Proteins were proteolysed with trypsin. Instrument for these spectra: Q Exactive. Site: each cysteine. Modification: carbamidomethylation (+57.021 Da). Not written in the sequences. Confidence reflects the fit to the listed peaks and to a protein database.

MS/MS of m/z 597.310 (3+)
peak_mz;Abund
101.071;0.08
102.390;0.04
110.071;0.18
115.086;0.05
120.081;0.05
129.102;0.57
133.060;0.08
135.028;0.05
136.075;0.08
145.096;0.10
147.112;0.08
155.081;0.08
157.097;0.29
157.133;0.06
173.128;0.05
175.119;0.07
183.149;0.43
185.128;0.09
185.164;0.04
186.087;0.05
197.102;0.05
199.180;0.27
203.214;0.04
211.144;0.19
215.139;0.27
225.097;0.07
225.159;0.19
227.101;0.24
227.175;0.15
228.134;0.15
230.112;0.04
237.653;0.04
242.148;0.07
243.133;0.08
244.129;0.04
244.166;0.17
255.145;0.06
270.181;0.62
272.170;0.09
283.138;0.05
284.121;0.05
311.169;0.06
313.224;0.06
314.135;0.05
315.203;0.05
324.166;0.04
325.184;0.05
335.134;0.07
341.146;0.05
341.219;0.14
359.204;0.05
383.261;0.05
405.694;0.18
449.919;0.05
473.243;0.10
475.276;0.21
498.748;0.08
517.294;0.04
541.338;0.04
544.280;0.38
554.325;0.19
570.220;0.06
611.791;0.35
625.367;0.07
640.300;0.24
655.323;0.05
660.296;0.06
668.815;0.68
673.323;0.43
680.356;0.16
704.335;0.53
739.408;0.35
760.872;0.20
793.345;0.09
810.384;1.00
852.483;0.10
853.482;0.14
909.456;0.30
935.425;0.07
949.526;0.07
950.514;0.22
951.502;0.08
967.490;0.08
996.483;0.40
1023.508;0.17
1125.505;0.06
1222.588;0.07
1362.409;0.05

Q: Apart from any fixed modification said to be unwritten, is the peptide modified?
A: No, there is none to report.

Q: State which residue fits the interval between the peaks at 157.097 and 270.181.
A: With a residue mass of 113.084, leucine or isoleucine (L/I) matches the gap of 113.084.

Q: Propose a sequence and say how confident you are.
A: {"GVILAGGPESVHEANSPR": "99%"}

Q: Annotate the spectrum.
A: 175.119 y1, 272.170 y2, 359.204 y3, 473.243 y4, 544.280 y5, 673.323 y6, 810.384 y7, 405.694 y7^2+, 909.456 y8, 996.483 y9, 498.748 y9^2+, 1222.588 y11, 611.791 y11^2+, 640.300 y12^2+, 668.815 y13^2+, 704.335 y14^2+, 760.872 y15^2+, 157.097 b2, 270.181 b3, 383.261 b4, 255.145 y2-NH3, 655.323 y6-H2O, 793.345 y7-NH3, 660.296 y13-NH3^2+, 129.102 a2, 155.081 int GP, 157.133 int LA-CO, 185.128 int LA, 186.087 int AN, 199.180 int IL-CO, 227.101 int PE, 227.175 int IL, 242.148 int LAG, 283.138 int AGGP, 314.135 int PES, 324.166 int SVH, 341.146 int GGPE, 110.071 immonium H

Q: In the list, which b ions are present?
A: b2, b3 and b4.